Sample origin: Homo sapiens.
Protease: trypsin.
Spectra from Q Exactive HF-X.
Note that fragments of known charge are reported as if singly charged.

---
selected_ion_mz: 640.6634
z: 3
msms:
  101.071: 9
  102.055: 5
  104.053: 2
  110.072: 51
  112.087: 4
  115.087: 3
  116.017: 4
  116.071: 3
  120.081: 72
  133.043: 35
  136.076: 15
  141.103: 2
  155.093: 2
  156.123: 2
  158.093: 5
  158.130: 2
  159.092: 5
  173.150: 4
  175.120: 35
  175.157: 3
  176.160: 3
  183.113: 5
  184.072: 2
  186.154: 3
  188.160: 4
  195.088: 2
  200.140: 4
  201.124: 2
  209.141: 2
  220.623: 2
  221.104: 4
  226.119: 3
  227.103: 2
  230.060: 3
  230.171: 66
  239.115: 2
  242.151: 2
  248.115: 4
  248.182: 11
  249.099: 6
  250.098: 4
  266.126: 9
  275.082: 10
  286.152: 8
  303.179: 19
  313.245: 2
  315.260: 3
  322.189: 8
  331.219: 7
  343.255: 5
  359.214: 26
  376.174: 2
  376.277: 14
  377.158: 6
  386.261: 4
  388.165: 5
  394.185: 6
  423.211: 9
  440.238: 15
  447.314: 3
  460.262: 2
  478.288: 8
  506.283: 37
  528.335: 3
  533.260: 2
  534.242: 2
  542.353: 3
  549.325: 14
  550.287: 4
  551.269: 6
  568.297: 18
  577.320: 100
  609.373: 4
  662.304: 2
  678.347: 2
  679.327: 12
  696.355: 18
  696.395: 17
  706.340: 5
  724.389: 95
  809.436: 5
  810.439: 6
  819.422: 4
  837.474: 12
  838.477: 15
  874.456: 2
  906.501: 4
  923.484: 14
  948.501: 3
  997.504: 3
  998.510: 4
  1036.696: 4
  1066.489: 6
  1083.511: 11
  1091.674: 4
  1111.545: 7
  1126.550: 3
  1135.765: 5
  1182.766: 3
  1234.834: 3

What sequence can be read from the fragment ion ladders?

The uncharged mass of the precursor at m/z 640.6634 (3+) is 1918.968 Da.

Series: y; read from: C-terminus; start: water plus a proton (19.018):
y1 175.120: +156.102 = R
y2 303.179: +128.059 = Q
y3 440.238: +137.059 = H
y4 568.297: +128.059 = Q
y5 696.355: +128.058 = Q
y6 809.436: +113.081 = L/I
y7 923.484: +114.048 = N
y8 1083.511: +160.027 = C(+57.02)
Last y ion to MH+: 836.46 = a gap that this step does not resolve

b-ion series, N-terminus onward, starting at 1.007 (a proton):
b1 359.214: +358.207 = E with the terminal +229.16
b2 506.283: +147.069 = F
b3 577.320: +71.037 = A
b4 724.389: +147.069 = F
b5 837.474: +113.085 = L/I
b6 997.504: +160.030 = C(+57.02)
b7 1111.545: +114.041 = N

The peptide [+229.1629]-EFAFLC[+57.0215]NLQQHQR is the match, with a theoretical mass of 1918.967 Da. Caveat: nothing in these steps tells L from I.

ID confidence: near certain, 99%
Assigned peaks:
m/z 175.12: y1
m/z 303.18: y2
m/z 440.24: y3
m/z 220.62: y3^2
m/z 568.30: y4
m/z 696.36: y5
m/z 809.44: y6
m/z 923.48: y7
m/z 1083.51: y8
m/z 359.21: b1
m/z 506.28: b2
m/z 577.32: b3
m/z 724.39: b4
m/z 837.47: b5
m/z 997.50: b6
m/z 1111.55: b7
m/z 158.09: y1-NH3
m/z 286.15: y2-NH3
m/z 423.21: y3-NH3
m/z 550.29: y4-H2O
m/z 551.27: y4-NH3
m/z 679.33: y5-NH3
m/z 1066.49: y8-NH3
m/z 331.22: a1
m/z 478.29: a2
m/z 549.33: a3
m/z 696.40: a4
m/z 242.15: internal-LQ
m/z 266.13: internal-QH
m/z 275.08: internal-C[+57.0215]N
m/z 388.17: internal-LC[+57.0215]N
m/z 394.19: internal-QQH
m/z 101.07: immonium Q
m/z 102.06: immonium E
m/z 110.07: immonium H
m/z 112.09: immonium R-NH3
m/z 120.08: immonium F
m/z 133.04: immonium C(cam)
m/z 230.17: tag ion